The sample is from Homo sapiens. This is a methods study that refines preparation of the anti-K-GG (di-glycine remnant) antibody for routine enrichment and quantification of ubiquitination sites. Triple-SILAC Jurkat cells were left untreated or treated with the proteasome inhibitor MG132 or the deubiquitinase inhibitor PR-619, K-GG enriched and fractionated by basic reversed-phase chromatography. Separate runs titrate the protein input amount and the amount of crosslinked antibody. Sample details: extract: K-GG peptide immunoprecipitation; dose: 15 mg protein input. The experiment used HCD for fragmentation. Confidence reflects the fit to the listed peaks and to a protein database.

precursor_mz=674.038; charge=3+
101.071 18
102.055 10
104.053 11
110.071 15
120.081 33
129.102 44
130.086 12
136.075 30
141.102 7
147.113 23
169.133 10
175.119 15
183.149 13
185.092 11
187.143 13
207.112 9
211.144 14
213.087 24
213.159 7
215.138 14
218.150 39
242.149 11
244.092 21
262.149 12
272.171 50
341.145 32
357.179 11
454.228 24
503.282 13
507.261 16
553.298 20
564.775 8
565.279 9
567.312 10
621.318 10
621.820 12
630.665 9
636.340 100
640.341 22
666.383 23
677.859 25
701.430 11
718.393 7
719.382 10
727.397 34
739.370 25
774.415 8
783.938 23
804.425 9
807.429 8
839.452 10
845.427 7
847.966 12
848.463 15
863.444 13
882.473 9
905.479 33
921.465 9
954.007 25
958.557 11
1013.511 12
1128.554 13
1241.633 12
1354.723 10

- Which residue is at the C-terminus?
  Asparagine, symbol N.

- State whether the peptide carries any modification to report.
  No.

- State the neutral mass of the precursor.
  Mass (neutral) 2019.092 Da, computed as (m/z − 1.00728) × 3.

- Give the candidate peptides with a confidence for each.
  IPDQLVILDMKHGVEAKN (0.99)

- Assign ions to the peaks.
  101.07 Imm-Q, 102.06 Imm-E, 104.05 Imm-M, 110.07 Imm-H, 183.15 a2, 211.14 b2, 341.15 int(PDQ), 357.18 int(DQL), 454.23 b4, 507.26 y9(2+), 553.30 int(PDQLV), 564.78 y10(2+), 565.28 y10(2+) iso1, 567.31 b5, 621.32 y11(2+), 621.82 y11(2+) iso1, 636.34 y17(3+), 666.38 b6, 677.86 y12(2+), 718.39 y13-H2O(2+), 727.40 y13(2+), 783.94 y14(2+), 839.45 y15-NH3(2+), 847.97 y15(2+), 848.46 y15(2+) iso1, 882.47 y8, 905.48 y16(2+), 954.01 y17(2+), 1013.51 y9, 1128.55 y10, 1241.63 y11, 1354.72 y12